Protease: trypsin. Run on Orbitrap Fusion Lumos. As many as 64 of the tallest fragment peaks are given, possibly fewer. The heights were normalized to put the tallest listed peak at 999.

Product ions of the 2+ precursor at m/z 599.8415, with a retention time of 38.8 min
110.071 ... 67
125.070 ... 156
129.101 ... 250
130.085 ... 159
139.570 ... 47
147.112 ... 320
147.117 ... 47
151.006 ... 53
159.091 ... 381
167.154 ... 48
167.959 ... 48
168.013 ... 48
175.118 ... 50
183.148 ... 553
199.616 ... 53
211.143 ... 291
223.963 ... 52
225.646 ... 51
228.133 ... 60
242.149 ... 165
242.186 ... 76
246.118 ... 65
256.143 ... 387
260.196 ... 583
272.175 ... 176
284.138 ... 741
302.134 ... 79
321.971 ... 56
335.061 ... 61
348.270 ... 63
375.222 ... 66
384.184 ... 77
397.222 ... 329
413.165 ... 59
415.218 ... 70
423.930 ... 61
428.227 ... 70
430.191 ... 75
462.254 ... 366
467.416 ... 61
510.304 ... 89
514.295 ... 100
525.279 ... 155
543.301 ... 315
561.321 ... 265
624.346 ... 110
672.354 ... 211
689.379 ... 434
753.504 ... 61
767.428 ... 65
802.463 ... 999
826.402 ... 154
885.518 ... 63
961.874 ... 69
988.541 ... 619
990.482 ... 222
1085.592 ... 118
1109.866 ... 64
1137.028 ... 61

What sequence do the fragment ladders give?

Neutral mass 1197.668 Da (precursor m/z 599.8415, 2+).

y ladder, starting at 19.018 for water plus a proton, read from the C-terminus:
y1 147.112: +128.094 = K
y2 260.196: +113.084 = L/I
y3 375.222: +115.026 = D
y4 462.254: +87.032 = S
y5 561.321: +99.067 = V
y6 689.379: +128.058 = Q
y7 802.463: +113.084 = L/I
y8 988.541: +186.078 = W
y9 1085.592: +97.051 = P
Difference between MH+ and the last y ion: 113.08 = L/I

b series from the N-terminal end, starting value H+ (1.007):
b2 211.143: +210.136 = maybe L/I + P; order not shown
b3 397.222: +186.079 = W
b4 510.304: +113.082 = L/I

The matched peptide reads LPWIQVSDLK and has a calculated mass of 1197.676 Da. These steps cannot tell L from I.

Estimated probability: 99%
Peaks accounted for: 129.101 y1-H2O; 130.085 y1-NH3; 147.112 y1; 159.091 imm W; 183.148 a2; 211.143 b2; 228.133 int QV; 242.149 int IQ; 242.186 y2-H2O; 256.143 int PW-CO; 260.196 y2; 284.138 int PW; 302.134 int VSD; 375.222 y3; 397.222 b3; 415.218 int VSDL; 428.227 int WIQ; 430.191 int QVSD; 462.254 y4; 510.304 b4; 525.279 int PWIQ; 543.301 y9^2+; 561.321 y5; 624.346 int PWIQV; 672.354 y6-NH3; 689.379 y6; 802.463 y7; 988.541 y8; 1085.592 y9